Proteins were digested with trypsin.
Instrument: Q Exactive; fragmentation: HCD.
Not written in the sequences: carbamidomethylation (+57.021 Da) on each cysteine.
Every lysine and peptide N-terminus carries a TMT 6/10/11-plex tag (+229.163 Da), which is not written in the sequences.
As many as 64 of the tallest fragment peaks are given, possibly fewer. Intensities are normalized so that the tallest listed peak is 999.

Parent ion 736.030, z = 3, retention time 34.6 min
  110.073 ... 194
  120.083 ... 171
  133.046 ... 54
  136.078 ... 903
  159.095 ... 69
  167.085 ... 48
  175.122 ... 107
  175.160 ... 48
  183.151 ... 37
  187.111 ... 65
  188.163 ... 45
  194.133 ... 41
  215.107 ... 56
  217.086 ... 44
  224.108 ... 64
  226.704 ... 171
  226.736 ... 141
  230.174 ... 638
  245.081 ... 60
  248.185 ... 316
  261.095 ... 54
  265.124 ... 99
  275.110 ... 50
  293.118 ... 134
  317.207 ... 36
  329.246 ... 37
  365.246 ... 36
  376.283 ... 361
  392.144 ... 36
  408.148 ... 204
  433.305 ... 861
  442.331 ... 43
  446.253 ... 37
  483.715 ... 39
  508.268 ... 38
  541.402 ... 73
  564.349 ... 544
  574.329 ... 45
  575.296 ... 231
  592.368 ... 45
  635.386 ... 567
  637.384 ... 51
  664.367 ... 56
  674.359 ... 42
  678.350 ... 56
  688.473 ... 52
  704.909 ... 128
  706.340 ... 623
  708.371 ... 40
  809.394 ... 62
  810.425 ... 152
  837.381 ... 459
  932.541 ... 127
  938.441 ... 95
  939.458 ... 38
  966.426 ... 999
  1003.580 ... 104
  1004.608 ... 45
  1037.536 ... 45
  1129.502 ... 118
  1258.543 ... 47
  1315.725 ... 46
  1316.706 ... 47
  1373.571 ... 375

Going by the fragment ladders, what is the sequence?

Precursor m/z = 736.030, charge = 3+, neutral mass = 2205.068 Da.

Take water plus a proton (19.018) as the start and read the y series from the C-terminus:
y1 376.283: +357.265 = K(+229.16)
y2 433.305: +57.022 = G
y3 564.349: +131.044 = M
y4 635.386: +71.037 = A
Delta mass, final y ion to intact peptide (MH+): 1570.69 = an unresolved gap

b-ion series, N-terminus onward, starting at 1.007 (a proton):
b1 317.207: +316.200 = S with the terminal +229.16
b2 446.253: +129.046 = E
b3 575.296: +129.043 = E
b4 706.340: +131.044 = M
b5 837.381: +131.041 = M
b6 966.426: +129.045 = E
b7 1129.502: +163.076 = Y
b8 1258.543: +129.041 = E
b9 1373.571: +115.028 = D

From b 1373.571, y 635.386 and the neutral mass: 198.13 = tentatively V + V

Combined: SEEMMEYED(198.13 Da)AMGK. These steps give only the mass of each gap.

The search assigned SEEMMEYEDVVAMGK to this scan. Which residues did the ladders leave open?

- VV: calculated 198.137, observed 198.13
Peptide mass: 2205.041 Da (calculated).

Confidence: high, 99%
Identified fragments: 376.283 [y1 +K]; 433.305 [y2 +G]; 564.349 [y3 +M]; 635.386 [y4 +A]; 317.207 [b1 +S]; 446.253 [b2 +E]; 575.296 [b3 +E]; 706.340 [b4 +M]; 837.381 [b5 +M]; 966.426 [b6 +E]; 1129.502 [b7 +Y]; 1258.543 [b8 +E]; 1373.571 [b9 +D]; 678.350 [a4]; 809.394 [a5]; 938.441 [a6]; 187.111 [int(DV-28)]; 215.107 [int(DV)]; 217.086 [int(ED-28)]; 245.081 [int(ED)]; 261.095 [int(EM)]; 265.124 [int(EY-28)]; 275.110 [int(EY-18)]; 293.118 [int(EY)]; 392.144 [int(EMM)]; 408.148 [int(YED)]; 136.078 [immonium Y]; 230.174 [intact tag]; 939.458 [a6 M+1]